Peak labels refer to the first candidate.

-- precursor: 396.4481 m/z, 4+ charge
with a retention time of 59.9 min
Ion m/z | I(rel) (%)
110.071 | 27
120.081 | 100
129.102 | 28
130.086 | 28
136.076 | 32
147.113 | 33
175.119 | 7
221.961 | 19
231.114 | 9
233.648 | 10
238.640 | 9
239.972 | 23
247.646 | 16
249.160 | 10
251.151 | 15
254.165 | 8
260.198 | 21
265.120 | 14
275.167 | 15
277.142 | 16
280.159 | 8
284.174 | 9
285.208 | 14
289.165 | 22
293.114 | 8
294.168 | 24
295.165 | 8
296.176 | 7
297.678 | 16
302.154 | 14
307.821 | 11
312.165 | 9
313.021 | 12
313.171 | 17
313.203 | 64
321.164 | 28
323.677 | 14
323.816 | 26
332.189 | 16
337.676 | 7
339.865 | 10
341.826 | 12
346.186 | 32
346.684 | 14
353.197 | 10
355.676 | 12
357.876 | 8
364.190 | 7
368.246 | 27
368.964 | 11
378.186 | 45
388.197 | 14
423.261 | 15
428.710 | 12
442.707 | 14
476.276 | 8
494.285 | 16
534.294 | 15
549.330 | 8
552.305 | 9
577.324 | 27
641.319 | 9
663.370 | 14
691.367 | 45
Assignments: y(1) (147.11); y(2) (260.20); y(3) (423.26); y(4) (552.31); b(2) (294.17); b(4) (494.29); b(4)^2+ (247.65); b(5) (641.32); b(5)^2+ (321.16); b(6)^2+ (378.19); b(7)^2+ (442.71); y(1)-H2O (129.10); y(1)-NH3 (130.09); y(4)-H2O (534.29); b(2)-NH3 (277.14); b(4)-H2O (476.28); b(4)-H2O^2+ (238.64); b(5)-CH4SO (577.32); b(6)-CH4SO (691.37); imm(H) (110.07); imm(F) (120.08); imm(Y) (136.08)
Rank 1: HRVTM[Oxidation]NEFEYLK
Probability: 99%
Chemical formula: C70H107N19O21S
Calculated monoisotopic mass: 1581.7610 Da
Share of listed intensity explained: 48%
Bonds covered: 9 of 11
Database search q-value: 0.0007
Protein's organism: Homo sapiens

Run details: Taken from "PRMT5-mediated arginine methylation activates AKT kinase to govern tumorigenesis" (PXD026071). Sample source (organism): Homo sapiens. The proteins were cleaved with trypsin. Spectra from Orbitrap Fusion Lumos, fragmentation method HCD.